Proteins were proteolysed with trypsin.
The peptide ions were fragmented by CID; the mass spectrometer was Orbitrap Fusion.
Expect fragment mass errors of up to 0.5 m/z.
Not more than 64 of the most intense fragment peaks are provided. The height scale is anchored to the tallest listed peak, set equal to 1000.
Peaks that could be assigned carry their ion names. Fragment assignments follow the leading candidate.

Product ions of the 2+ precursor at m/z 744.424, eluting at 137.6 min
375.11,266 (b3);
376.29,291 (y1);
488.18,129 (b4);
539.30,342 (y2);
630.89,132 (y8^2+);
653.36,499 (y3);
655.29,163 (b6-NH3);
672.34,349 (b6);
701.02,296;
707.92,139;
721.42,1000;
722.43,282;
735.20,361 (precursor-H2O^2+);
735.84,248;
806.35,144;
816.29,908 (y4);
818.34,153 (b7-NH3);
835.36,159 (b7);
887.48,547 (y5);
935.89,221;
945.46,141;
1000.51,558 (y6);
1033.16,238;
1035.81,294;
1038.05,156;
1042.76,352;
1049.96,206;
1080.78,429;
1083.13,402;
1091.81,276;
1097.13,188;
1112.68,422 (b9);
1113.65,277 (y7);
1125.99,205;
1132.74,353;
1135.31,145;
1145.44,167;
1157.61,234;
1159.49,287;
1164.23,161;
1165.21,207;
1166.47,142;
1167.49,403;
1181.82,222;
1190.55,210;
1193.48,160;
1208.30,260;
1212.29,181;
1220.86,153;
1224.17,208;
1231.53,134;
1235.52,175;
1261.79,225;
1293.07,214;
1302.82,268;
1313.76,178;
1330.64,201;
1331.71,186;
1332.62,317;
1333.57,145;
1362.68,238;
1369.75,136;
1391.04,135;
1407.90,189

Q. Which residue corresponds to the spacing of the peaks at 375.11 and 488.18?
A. The separation is 113.07, consistent with leucine or isoleucine (L/I) at residue mass 113.08.

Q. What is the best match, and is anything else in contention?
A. {"NLFILAYNYK[TMT6plex]": "99%"}